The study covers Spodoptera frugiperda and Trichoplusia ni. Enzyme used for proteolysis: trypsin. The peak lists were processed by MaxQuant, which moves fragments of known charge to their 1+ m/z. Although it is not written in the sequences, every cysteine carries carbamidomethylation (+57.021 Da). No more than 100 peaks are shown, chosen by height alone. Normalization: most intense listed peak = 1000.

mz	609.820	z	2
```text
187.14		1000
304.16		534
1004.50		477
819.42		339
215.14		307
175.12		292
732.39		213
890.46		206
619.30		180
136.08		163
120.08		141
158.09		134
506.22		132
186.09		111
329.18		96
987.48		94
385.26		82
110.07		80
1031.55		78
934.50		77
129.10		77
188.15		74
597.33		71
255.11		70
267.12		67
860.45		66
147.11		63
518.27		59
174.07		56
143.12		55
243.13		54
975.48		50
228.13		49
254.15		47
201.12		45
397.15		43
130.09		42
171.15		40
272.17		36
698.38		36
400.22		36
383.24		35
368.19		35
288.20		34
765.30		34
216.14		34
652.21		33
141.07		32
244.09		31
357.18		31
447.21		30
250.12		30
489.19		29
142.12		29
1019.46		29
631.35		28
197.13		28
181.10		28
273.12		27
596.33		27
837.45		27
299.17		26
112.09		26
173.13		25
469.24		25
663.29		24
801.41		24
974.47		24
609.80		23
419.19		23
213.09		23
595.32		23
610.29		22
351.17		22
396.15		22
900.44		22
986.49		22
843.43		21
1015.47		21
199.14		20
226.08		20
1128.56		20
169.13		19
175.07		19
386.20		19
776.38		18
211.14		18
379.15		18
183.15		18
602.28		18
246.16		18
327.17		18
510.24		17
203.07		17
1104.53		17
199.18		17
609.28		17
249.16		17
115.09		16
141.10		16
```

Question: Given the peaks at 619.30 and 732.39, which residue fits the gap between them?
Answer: A residue mass of 113.08, that of leucine or isoleucine (L/I), matches the observed gap of 113.09.

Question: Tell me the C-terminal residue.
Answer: That is arginine (R).

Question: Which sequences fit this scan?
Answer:
- TLNASLISDER (0.99)

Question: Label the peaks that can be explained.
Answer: immonium R-17 112.09, y1-17 158.09, internal SL-28 173.13, internal SD-28 175.07, y1 175.12, internal NA 186.09, a2 187.14, a2+i 188.15, b2-18 197.13, internal SL 201.12, internal SD 203.07, b2 215.14, b2+i 216.14, internal LN 228.13, internal NAS-18 255.11, internal NAS 273.12, internal LNA 299.17, y2 304.16, b3 329.18, internal LNAS 386.20, b4 400.22, y3 419.19, b5-18 469.24, y4-17 489.19, y4 506.22, y5-17 602.28, y5 619.30, y6 732.39, y7-18 801.41, y7 819.42, y8 890.46, y9-18 986.49, y9-17 987.48, y9 1004.50

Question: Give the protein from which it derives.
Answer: SFRICE_024677 (SFRICE_024677, A0A2H1X3W3, Spodoptera frugiperda), residues 1560 to 1570 (shared; other genes: 1).

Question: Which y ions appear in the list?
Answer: y1, y2, y3, y4, y5, y6, y7, y8 and y9.

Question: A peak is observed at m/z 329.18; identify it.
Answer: m/z 329.18 is identified as b3, representing the first 3 residues (TLN), charge 1+.

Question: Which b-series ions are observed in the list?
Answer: b2, b3 and b4.